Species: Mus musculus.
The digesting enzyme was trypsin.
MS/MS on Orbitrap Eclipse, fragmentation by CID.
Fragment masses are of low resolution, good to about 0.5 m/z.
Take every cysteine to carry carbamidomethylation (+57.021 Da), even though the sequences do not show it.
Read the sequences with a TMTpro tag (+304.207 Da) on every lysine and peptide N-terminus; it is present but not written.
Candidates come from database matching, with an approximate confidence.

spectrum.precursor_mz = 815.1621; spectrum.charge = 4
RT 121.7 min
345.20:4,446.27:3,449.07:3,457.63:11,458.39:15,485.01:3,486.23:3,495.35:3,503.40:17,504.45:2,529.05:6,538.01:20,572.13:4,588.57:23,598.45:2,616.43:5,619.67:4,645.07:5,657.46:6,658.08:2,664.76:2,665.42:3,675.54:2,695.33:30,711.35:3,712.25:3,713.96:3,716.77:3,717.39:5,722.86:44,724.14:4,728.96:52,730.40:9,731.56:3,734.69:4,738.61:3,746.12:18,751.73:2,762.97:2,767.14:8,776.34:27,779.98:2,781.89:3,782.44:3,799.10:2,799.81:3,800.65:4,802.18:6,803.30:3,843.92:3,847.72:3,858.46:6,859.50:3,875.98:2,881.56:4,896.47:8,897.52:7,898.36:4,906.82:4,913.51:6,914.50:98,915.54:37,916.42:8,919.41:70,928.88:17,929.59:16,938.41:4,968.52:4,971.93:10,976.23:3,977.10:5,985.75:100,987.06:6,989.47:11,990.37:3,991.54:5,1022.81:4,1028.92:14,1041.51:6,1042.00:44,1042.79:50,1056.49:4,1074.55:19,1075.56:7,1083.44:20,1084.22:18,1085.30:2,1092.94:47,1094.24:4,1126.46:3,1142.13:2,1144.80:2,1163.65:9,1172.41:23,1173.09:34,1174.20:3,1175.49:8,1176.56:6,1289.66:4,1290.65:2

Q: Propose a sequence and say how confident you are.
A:
1. NYEFMWNPHLGYILTCPSNLGTGLR (confidence 99%)

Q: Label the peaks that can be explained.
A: 345.20 [y3], 446.27 [y4], 457.63 [y9++], 503.40 [y5], 504.45 [y5 iso1], 538.01 [y10++], 588.57 [y11++ or b6++], 616.43 [y6], 695.33 [y19+++], 711.35 [b3], 730.40 [y7], 731.56 [y7 iso1], 858.46 [b4], 859.50 [b4 iso1], 914.50 [y9], 915.54 [y9 iso1], 928.88 [b12++], 985.75 [b13++], 989.47 [b5], 990.37 [b5 iso1], 1042.00 [y19++ or b14++], 1074.55 [y10], 1075.56 [y10 iso1], 1092.94 [b15++], 1163.65 [b16-H2O++], 1172.41 [b16++], 1289.66 [b7], 1290.65 [b7 iso1]

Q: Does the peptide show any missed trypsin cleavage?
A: It has none.

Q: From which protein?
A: Creatine kinase B-type (Ckb, Q04447), residues 268 to 292.

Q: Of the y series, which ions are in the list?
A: y3, y4, y5, y6, y7, y9, y10 and y19.

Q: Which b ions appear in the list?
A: b3, b4, b5, b7, b12, b13, b15 and b16.